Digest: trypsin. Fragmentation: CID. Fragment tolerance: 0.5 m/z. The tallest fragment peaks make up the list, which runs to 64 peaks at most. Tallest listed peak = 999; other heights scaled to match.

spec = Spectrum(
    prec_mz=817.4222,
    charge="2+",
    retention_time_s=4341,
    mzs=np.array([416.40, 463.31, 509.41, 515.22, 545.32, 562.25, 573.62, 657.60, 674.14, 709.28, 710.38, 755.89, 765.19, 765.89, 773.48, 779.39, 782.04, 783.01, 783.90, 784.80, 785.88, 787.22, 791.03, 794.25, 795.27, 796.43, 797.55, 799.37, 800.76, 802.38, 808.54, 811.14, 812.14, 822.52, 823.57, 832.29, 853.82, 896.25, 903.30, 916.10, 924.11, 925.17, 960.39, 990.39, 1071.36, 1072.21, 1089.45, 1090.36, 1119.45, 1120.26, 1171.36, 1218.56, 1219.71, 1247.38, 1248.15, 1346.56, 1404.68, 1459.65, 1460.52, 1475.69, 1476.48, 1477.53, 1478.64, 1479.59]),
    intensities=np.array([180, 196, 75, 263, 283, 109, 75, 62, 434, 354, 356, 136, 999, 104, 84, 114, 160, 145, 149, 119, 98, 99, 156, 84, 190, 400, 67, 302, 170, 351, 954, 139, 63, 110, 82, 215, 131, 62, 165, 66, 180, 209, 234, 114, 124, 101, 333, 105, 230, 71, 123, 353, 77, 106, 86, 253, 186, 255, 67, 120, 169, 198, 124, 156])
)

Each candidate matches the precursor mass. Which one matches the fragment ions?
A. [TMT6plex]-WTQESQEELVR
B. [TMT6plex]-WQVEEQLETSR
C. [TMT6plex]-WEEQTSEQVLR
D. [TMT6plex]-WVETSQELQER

Candidate C.

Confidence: secure, 99%
Fragment annotation:
515.22,y4
545.32,b2 or y9 2+
674.14,b3
802.38,b4
808.54,parent-H2O 2+
832.29,y7
903.30,b5
960.39,y8
990.39,b6
1089.45,y9
1090.36,y9 M+1
1119.45,b7
1120.26,b7 M+1
1218.56,y10
1219.71,y10 M+1
1247.38,b8
1346.56,b9
1459.65,b10
1460.52,b10 M+1